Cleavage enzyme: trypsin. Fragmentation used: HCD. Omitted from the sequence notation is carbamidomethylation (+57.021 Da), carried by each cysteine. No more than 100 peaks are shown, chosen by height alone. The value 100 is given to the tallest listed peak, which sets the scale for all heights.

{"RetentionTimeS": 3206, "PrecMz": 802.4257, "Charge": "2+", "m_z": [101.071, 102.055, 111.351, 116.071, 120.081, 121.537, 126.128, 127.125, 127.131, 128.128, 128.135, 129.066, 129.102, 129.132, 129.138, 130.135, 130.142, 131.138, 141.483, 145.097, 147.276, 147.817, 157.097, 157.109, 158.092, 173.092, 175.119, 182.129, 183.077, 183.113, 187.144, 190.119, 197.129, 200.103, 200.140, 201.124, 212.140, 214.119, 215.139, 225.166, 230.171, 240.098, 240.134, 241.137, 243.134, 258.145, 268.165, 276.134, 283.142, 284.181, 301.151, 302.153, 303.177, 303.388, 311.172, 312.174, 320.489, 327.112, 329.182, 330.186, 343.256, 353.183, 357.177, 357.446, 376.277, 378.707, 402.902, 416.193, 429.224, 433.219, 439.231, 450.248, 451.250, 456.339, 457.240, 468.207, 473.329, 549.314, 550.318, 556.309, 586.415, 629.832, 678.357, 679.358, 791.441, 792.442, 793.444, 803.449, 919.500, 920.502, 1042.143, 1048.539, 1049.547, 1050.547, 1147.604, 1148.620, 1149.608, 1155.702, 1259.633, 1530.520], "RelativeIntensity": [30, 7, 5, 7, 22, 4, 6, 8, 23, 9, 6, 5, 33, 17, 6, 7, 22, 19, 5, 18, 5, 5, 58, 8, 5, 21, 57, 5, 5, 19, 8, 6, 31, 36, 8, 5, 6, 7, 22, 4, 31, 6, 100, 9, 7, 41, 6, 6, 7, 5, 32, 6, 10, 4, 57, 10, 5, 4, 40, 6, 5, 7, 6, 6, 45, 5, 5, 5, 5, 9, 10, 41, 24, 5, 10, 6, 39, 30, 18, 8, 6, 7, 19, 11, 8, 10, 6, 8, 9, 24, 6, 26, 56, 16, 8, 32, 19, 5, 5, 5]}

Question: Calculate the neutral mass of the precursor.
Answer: 1602.837 Da, found by subtracting 1.00728 from the m/z and multiplying the difference by 2.

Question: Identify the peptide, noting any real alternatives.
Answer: [Carbamyl]-LTAQVEQLEVFQR
Confidence: 0.99

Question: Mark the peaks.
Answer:
b2-H2O 240.134
b1 157.097
y1 175.119
b3-H2O 311.172
b2 258.145
y3 450.248
b3 329.182
int(AQ) 200.103
a1 129.102
int(TAQ) 301.151
imm. Q 101.071
y4 549.314
y8 1048.539
y3 M+1 451.250
int(LE-CO) 215.139
imm. F 120.081
int(TA) 173.092
y5 678.357
y4 M+1 550.318
int(TA-CO) 145.097
y5 M+1 679.358
y2 303.177
b4 457.240
b3-H2O M+1 312.174
b4-H2O 439.231
b2-H2O M+1 241.137
y3-NH3 433.219
y7 919.500
y9 1147.604
b5 556.309
y1-H2O 157.109
y6 791.441
int(TAQ-H2O) 283.142
imm. E 102.055
int(LE) 243.134
b3 M+1 330.186
int(QVE) 357.177
int(TAQ) M+1 302.153
int(FQ) 276.134
y1-NH3 158.092

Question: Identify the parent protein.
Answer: Nuclear mitotic apparatus protein 1 (NUMA1, Q14980), residues 1533 to 1545.

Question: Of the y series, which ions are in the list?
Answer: y1, y2, y3, y4, y5, y6, y7, y8 and y9.